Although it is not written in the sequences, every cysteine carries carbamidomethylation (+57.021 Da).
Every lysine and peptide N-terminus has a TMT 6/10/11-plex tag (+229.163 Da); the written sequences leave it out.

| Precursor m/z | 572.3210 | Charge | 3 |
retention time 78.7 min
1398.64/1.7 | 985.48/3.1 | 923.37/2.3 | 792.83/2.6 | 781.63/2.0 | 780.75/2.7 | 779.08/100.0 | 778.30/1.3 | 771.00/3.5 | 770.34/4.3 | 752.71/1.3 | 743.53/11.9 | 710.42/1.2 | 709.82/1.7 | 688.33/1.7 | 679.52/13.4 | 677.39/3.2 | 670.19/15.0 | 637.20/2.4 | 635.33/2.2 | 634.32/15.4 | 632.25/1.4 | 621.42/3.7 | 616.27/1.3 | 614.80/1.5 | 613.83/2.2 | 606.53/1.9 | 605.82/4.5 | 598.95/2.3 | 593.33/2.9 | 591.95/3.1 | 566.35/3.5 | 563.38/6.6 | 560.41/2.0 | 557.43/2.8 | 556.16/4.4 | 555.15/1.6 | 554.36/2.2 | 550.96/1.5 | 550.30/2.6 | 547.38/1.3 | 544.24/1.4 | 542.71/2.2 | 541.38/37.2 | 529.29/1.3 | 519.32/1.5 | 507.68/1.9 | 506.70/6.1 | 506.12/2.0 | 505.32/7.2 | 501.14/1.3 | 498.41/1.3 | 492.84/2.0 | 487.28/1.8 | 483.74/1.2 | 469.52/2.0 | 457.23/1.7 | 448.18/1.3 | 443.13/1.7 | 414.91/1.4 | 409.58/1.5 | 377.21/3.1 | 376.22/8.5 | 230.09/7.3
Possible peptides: {"FAALAGAIDEEK with a sodium ion in place of a proton (+21.982 Da); the site is not settled": "90%"}
From protein: Delta-aminolevulinic acid dehydratase (hemB, P0ACB2) | Protein positions: 281-292 | Neutral mass: 1713.941 Da
Explained peaks: 376.22 y1 | 505.32 y2 | 634.32 y3 | 506.70 y7^2 | 542.71 y8^2 | 598.95 y9^2 | 541.38 b9^2 | 605.82 b10^2 | 670.19 b11^2 or y11^2 | 566.35 precursor-18^3 | 506.12 y2 iso1 | 635.33 y3 iso1

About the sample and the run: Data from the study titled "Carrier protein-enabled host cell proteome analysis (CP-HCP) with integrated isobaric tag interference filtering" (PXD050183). The analysed material came from Escherichia coli. Experimental condition: strain: DH5-alpha; material: cell lysate digest; medium: LB broth. Proteins were digested with trypsin. Which instrument and fragmentation? Orbitrap Fusion and CID. Fragment m/z values are accurate only to about 0.5.